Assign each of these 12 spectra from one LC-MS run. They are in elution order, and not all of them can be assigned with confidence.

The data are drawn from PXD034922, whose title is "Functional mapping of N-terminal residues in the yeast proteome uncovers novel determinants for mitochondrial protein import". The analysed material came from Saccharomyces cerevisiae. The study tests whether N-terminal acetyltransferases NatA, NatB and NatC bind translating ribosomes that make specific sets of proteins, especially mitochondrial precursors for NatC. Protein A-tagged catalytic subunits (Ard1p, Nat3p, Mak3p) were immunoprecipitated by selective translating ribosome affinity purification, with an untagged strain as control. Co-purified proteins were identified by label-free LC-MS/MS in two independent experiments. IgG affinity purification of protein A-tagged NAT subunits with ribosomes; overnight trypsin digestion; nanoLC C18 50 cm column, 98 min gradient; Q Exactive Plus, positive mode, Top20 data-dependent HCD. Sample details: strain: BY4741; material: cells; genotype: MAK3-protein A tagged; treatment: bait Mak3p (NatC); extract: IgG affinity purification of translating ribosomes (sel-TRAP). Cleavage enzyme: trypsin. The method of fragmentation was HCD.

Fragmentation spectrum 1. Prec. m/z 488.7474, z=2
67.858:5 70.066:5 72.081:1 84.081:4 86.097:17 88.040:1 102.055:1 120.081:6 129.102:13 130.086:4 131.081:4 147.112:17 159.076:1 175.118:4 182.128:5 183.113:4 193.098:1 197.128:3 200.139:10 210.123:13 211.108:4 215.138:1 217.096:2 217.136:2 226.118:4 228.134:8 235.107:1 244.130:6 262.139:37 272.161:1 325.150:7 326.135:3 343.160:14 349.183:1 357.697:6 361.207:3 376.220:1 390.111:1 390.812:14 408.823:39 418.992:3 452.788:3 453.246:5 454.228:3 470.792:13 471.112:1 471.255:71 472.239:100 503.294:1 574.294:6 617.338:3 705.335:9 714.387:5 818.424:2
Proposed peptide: SAIMNVGER (confidence 0.40)
Identified fragments:
67.858 5 unknown
70.066 5 unknown
72.081 1 V immonium
84.081 4 unknown
86.097 17 L/I immonium
88.040 1 unknown
102.055 1 E immonium
120.081 6 unknown
129.102 13 unknown
130.086 4 unknown
131.081 4 a2
147.112 17 unknown
159.076 1 b2
175.118 4 y1
182.128 5 unknown
183.113 4 unknown
193.098 1 unknown
197.128 3 unknown
200.139 10 unknown
210.123 13 unknown
211.108 4 unknown
215.138 1 unknown
217.096 2 unknown
217.136 2 unknown
226.118 4 unknown
228.134 8 unknown
235.107 1 unknown
244.130 6 unknown
262.139 37 unknown
272.161 1 b3
325.150 7 unknown
326.135 3 unknown
343.160 14 unknown
349.183 1 unknown
357.697 6 unknown
361.207 3 unknown
376.220 1 unknown
390.111 1 unknown
390.812 14 unknown
408.823 39 unknown
418.992 3 unknown
452.788 3 unknown
453.246 5 unknown
454.228 3 unknown
470.792 13 unknown
471.112 1 unknown
471.255 71 unknown
472.239 100 unknown
503.294 1 unknown
574.294 6 y5
617.338 3 unknown
705.335 9 y6
714.387 5 unknown
818.424 2 y7

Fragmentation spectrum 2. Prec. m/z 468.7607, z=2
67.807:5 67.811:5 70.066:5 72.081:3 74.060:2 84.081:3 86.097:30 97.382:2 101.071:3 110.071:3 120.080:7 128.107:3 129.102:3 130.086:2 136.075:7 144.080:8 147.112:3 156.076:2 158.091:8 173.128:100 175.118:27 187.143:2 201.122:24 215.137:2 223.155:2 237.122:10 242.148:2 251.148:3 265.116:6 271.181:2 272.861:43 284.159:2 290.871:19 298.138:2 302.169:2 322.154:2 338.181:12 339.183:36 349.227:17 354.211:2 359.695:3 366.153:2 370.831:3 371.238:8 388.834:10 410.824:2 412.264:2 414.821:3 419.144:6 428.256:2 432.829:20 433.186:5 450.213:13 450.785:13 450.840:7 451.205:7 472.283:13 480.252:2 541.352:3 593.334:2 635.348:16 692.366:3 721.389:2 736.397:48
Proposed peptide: SITYTPVR (confidence 0.98)
Calculated mass: 935.5076 Da
Identified fragments:
67.807 5 unknown
67.811 5 unknown
70.066 5 P immonium
72.081 3 V immonium
74.060 2 T immonium
84.081 3 unknown
86.097 30 L/I immonium
97.382 2 unknown
101.071 3 unknown
110.071 3 unknown
120.080 7 unknown
128.107 3 unknown
129.102 3 unknown
130.086 2 unknown
136.075 7 Y immonium
144.080 8 unknown
147.112 3 unknown
156.076 2 unknown
158.091 8 y1-NH3
173.128 100 a2
175.118 27 y1
187.143 2 internal IT-CO
201.122 24 b2
215.137 2 internal IT
223.155 2 unknown
237.122 10 internal TY-CO
242.148 2 unknown
251.148 3 unknown
265.116 6 internal TY
271.181 2 unknown
272.861 43 unknown
284.159 2 b3-H2O
290.871 19 unknown
298.138 2 unknown
302.169 2 b3
322.154 2 unknown
338.181 12 unknown
339.183 36 unknown
349.227 17 unknown
354.211 2 y3-NH3
359.695 3 y6-H2O++
366.153 2 unknown
370.831 3 unknown
371.238 8 y3
388.834 10 unknown
410.824 2 unknown
412.264 2 unknown
414.821 3 unknown
419.144 6 unknown
428.256 2 unknown
432.829 20 unknown
433.186 5 unknown
450.213 13 unknown
450.785 13 unknown
450.840 7 unknown
451.205 7 unknown
472.283 13 y4
480.252 2 unknown
541.352 3 unknown
593.334 2 unknown
635.348 16 y5
692.366 3 unknown
721.389 2 unknown
736.397 48 y6

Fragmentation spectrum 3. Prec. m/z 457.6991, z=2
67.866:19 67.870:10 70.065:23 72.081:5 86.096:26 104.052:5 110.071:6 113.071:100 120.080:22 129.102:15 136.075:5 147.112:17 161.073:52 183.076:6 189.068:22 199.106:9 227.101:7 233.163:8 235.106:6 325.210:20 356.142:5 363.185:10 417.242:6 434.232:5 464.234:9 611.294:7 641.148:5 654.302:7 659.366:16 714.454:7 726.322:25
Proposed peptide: GMDFTTDK (confidence 0.99)
Calculated mass: 913.3851 Da
Identified fragments:
67.866 19 unknown
67.870 10 unknown
70.065 23 unknown
72.081 5 unknown
86.096 26 unknown
104.052 5 M immonium
110.071 6 unknown
113.071 100 unknown
120.080 22 F immonium
129.102 15 y1-H2O
136.075 5 unknown
147.112 17 y1
161.073 52 a2
183.076 6 unknown
189.068 22 b2
199.106 9 unknown
227.101 7 unknown
233.163 8 unknown
235.106 6 unknown
325.210 20 unknown
356.142 5 unknown
363.185 10 y3
417.242 6 unknown
434.232 5 unknown
464.234 9 y4
611.294 7 y5
641.148 5 unknown
654.302 7 unknown
659.366 16 unknown
714.454 7 unknown
726.322 25 y6

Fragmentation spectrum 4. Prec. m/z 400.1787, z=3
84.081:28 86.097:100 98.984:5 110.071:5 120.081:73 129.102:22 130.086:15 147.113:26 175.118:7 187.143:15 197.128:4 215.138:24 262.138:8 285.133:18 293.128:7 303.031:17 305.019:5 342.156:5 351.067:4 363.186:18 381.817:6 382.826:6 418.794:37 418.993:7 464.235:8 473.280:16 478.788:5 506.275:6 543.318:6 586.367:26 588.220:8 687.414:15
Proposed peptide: FHGMDFTTDK (confidence 0.99)
Calculated mass: 1197.5125 Da
Identified fragments:
84.081 28 K-NH3 immonium
86.097 100 unknown
98.984 5 unknown
110.071 5 H immonium
120.081 73 F immonium
129.102 22 y1-H2O
130.086 15 y1-NH3
147.113 26 y1
175.118 7 unknown
187.143 15 unknown
197.128 4 unknown
215.138 24 unknown
262.138 8 y2
285.133 18 b2
293.128 7 unknown
303.031 17 unknown
305.019 5 unknown
342.156 5 b3
351.067 4 unknown
363.186 18 y3
381.817 6 unknown
382.826 6 unknown
418.794 37 unknown
418.993 7 unknown
464.235 8 y4
473.280 16 unknown
478.788 5 unknown
506.275 6 unknown
543.318 6 unknown
586.367 26 unknown
588.220 8 b5
687.414 15 unknown

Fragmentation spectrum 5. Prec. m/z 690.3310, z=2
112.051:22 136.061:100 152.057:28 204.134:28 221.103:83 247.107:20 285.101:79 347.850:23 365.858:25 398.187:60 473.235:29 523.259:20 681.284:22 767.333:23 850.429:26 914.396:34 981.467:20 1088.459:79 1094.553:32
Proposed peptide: M(ox)HLMYTLGPDGK as its M+1 isotope (confidence 0.85)
Calculated mass: 1377.6421 Da
Identified fragments:
112.051 22 unknown
136.061 100 unknown
152.057 28 unknown
204.134 28 y2
221.103 83 b2-CH4SO
247.107 20 unknown
285.101 79 b2
347.850 23 unknown
365.858 25 unknown
398.187 60 b3
473.235 29 y5
523.259 20 unknown
681.284 22 unknown
767.333 23 unknown
850.429 26 y8
914.396 34 unknown
981.467 20 y9
1088.459 79 unknown
1094.553 32 y10

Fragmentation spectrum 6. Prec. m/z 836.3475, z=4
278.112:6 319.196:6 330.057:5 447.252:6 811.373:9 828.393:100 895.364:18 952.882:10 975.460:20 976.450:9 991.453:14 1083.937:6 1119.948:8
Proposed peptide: LHYANTGAYNADFDGDEMNMHFPQNENAR (confidence 0.60)
Identified fragments:
278.112 6 internal YN
319.196 6 unknown
330.057 5 unknown
447.252 6 unknown
811.373 9 b8-NH3
828.393 100 b8
895.364 18 y15++
952.882 10 y16++
975.460 20 y8
976.450 9 unknown
991.453 14 b9
1083.937 6 y18++
1119.948 8 unknown

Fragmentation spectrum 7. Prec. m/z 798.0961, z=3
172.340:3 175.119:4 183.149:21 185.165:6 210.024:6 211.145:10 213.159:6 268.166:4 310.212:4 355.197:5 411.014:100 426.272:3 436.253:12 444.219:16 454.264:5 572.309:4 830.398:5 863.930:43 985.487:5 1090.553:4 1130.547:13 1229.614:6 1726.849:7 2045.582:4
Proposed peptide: VLPLGSVPEGTIVSNVEEKPGDR (confidence 0.90)
Calculated mass: 2391.2646 Da
Identified fragments:
172.340 3 unknown
175.119 4 y1
183.149 21 internal LP-CO
185.165 6 a2
210.024 6 unknown
211.145 10 internal LP
213.159 6 b2
268.166 4 internal PLG
310.212 4 b3
355.197 5 internal EKP
411.014 100 unknown
426.272 3 unknown
436.253 12 unknown
444.219 16 y4
454.264 5 internal PLGSV
572.309 4 y5
830.398 5 y7
863.930 43 y16++
985.487 5 y19++
1090.553 4 y21++
1130.547 13 y10
1229.614 6 y11
1726.849 7 y16
2045.582 4 unknown

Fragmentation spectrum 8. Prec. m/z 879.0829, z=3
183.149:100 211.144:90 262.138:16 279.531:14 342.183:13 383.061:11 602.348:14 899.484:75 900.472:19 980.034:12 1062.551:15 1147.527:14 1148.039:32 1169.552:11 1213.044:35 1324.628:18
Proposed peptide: PLMYDEQSPIHDFYPAEVQLDK (confidence 0.90)
Calculated mass: 2634.2312 Da
Identified fragments:
183.149 100 a2
211.144 90 b2
262.138 16 y2
279.531 14 unknown
342.183 13 b3
383.061 11 unknown
602.348 14 y5
899.484 75 y8
900.472 19 unknown
980.034 12 unknown
1062.551 15 y9
1147.527 14 y19++
1148.039 32 unknown
1169.552 11 unknown
1213.044 35 y20++
1324.628 18 y11

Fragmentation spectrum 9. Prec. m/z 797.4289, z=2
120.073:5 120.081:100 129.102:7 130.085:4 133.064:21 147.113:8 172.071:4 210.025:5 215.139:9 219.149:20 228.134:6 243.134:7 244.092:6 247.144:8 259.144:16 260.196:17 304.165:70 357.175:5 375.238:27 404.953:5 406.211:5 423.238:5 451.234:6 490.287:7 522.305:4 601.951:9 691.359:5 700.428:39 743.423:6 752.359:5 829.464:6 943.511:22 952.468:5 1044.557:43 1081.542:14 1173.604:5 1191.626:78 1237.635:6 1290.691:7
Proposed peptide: VGFVFTNEPLTEIK (confidence 0.99)
Calculated mass: 1592.8450 Da
Identified fragments:
120.073 5 unknown
120.081 100 F immonium
129.102 7 a2
130.085 4 y1-NH3
133.064 21 unknown
147.113 8 y1
172.071 4 unknown
210.025 5 unknown
215.139 9 internal LT
219.149 20 internal FV-CO
228.134 6 unknown
243.134 7 internal EI
244.092 6 internal NE
247.144 8 internal FV
259.144 16 unknown
260.196 17 y2
304.165 70 b3
357.175 5 unknown
375.238 27 unknown
404.953 5 unknown
406.211 5 unknown
423.238 5 unknown
451.234 6 internal GFVF
490.287 7 y4
522.305 4 unknown
601.951 9 unknown
691.359 5 unknown
700.428 39 y6
743.423 6 unknown
752.359 5 unknown
829.464 6 y7
943.511 22 y8
952.468 5 unknown
1044.557 43 y9
1081.542 14 unknown
1173.604 5 y10-H2O
1191.626 78 y10
1237.635 6 unknown
1290.691 7 y11

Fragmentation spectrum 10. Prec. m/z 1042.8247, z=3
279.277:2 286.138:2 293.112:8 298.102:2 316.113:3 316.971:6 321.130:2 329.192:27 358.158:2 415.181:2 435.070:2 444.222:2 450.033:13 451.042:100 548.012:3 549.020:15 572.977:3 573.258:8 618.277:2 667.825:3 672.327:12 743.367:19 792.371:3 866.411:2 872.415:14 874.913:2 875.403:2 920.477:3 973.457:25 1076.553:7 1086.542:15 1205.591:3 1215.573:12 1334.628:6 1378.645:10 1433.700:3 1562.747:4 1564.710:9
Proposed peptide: LGLDETYKGVEEVEGEYELTEAVEDGPR (confidence 0.99)
Calculated mass: 3125.4564 Da
Identified fragments:
279.277 2 unknown
286.138 2 internal GLD
293.112 8 internal EY
298.102 2 internal EGE-H2O
316.113 3 internal EGE
316.971 6 unknown
321.130 2 unknown
329.192 27 y3
358.158 2 internal LDE
415.181 2 internal GLDE
435.070 2 unknown
444.222 2 y4
450.033 13 unknown
451.042 100 unknown
548.012 3 unknown
549.020 15 unknown
572.977 3 unknown
573.258 8 y5
618.277 2 unknown
667.825 3 b12++
672.327 12 y6
743.367 19 y7
792.371 3 b7
866.411 2 b16-NH3++
872.415 14 y8
874.913 2 b16++
875.403 2 unknown
920.477 3 b8
973.457 25 y9
1076.553 7 b10
1086.542 15 y10
1205.591 3 b11
1215.573 12 y11
1334.628 6 b12
1378.645 10 y12
1433.700 3 b13
1562.747 4 b14
1564.710 9 y14

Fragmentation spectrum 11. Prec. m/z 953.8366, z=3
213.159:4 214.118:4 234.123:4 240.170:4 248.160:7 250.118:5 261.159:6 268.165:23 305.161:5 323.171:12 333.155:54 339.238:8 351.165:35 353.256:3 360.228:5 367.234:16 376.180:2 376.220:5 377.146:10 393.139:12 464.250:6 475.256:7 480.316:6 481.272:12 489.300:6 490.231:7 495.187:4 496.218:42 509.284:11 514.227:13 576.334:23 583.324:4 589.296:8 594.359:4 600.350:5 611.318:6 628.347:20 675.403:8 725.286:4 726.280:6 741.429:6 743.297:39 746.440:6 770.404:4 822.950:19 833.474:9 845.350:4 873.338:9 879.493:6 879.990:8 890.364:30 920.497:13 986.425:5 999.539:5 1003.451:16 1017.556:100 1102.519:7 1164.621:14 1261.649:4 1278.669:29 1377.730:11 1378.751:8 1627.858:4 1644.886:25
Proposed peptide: unassigned

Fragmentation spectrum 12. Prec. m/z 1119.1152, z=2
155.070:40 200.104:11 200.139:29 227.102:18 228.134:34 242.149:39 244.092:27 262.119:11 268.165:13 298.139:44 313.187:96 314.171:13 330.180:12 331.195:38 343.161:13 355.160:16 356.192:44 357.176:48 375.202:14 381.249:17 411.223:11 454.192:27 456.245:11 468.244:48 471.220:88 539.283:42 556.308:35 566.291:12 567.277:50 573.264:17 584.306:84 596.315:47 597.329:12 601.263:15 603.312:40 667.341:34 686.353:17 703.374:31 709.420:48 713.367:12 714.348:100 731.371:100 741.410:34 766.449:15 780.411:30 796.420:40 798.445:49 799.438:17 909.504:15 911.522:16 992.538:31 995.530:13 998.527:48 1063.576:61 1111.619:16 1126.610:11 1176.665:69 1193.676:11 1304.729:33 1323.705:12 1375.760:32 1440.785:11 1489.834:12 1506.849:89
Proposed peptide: NLQDLFPGIISQLGPEAIQAL (confidence 0.99)
Calculated mass: 2236.2103 Da
Identified fragments:
155.070 40 unknown
200.104 11 internal QA
200.139 29 a2
227.102 18 internal PE
228.134 34 b2
242.149 39 internal LQ
244.092 27 internal QD
262.119 11 unknown
268.165 13 internal PGI
298.139 44 internal PEA
313.187 96 y3-H2O
314.171 13 y3-NH3
330.180 12 unknown
331.195 38 y3
343.161 13 unknown
355.160 16 internal GPEA
356.192 44 b3
357.176 48 internal LQD
375.202 14 unknown
381.249 17 internal PGII
411.223 11 internal PEAI
454.192 27 b4-NH3
456.245 11 unknown
468.244 48 unknown
471.220 88 b4
539.283 42 internal PEAIQ
556.308 35 a5
566.291 12 b5-H2O
567.277 50 b5-NH3
573.264 17 unknown
584.306 84 b5
596.315 47 unknown
597.329 12 unknown
601.263 15 unknown
603.312 40 unknown
667.341 34 unknown
686.353 17 unknown
703.374 31 a6
709.420 48 unknown
713.367 12 b6-H2O
714.348 100 b6-NH3
731.371 100 b6
741.410 34 y7
766.449 15 unknown
780.411 30 unknown
796.420 40 unknown
798.445 49 y8
799.438 17 unknown
909.504 15 unknown
911.522 16 y9
992.538 31 unknown
995.530 13 unknown
998.527 48 b9
1063.576 61 unknown
1111.619 16 b10
1126.610 11 y11
1176.665 69 unknown
1193.676 11 unknown
1304.729 33 unknown
1323.705 12 unknown
1375.760 32 unknown
1440.785 11 unknown
1489.834 12 y15-NH3
1506.849 89 y15